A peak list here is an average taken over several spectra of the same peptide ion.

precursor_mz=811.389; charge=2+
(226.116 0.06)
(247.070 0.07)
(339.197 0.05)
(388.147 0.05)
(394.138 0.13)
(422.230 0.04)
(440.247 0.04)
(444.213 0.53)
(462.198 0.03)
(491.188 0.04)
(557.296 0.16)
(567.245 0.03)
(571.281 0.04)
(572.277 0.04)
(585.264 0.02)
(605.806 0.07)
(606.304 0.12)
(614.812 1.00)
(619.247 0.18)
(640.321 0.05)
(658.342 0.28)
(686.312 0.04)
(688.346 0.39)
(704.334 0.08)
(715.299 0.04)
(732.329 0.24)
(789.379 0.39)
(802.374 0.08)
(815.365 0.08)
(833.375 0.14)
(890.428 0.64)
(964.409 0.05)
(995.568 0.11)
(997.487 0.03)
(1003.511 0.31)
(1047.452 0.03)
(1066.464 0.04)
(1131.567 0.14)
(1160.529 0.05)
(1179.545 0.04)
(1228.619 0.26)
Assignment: MDFPQLTMTLPDGR
Reliability: firm, 99%
Other contenders: none close
PTMs: none
Formula: C70H112N18O22S2
Calculated mass: 1620.7640 Da
Intensity explained: 92%
Bond coverage: 9 of 13
Interpreted peaks:
(226.116 0.06) <int PQ>
(247.070 0.07) <b2>
(339.197 0.05) <int PQL>
(388.147 0.05) <?>
(394.138 0.13) <b3>
(422.230 0.04) <?>
(440.247 0.04) <int PQLT>
(444.213 0.53) <y4>
(462.198 0.03) <?>
(491.188 0.04) <b4>
(557.296 0.16) <y5>
(567.245 0.03) <?>
(571.281 0.04) <int PQLTM>
(572.277 0.04) <?>
(585.264 0.02) <?>
(605.806 0.07) <y11-H2O^2>
(606.304 0.12) <y11-NH3^2>
(614.812 1.00) <y11^2>
(619.247 0.18) <b5>
(640.321 0.05) <?>
(658.342 0.28) <y6>
(686.312 0.04) <?>
(688.346 0.39) <y12^2>
(704.334 0.08) <a6>
(715.299 0.04) <b6-NH3>
(732.329 0.24) <b6>
(789.379 0.39) <y7>
(802.374 0.08) <precursor-H2O^2>
(815.365 0.08) <b7-H2O>
(833.375 0.14) <b7>
(890.428 0.64) <y8>
(964.409 0.05) <b8>
(995.568 0.11) <?>
(997.487 0.03) <?>
(1003.511 0.31) <y9>
(1047.452 0.03) <b9-H2O>
(1066.464 0.04) <?>
(1131.567 0.14) <y10>
(1160.529 0.05) <b10-H2O>
(1179.545 0.04) <?>
(1228.619 0.26) <y11>

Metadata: Species sampled: Zea mays. Ion dissociation was performed by CID.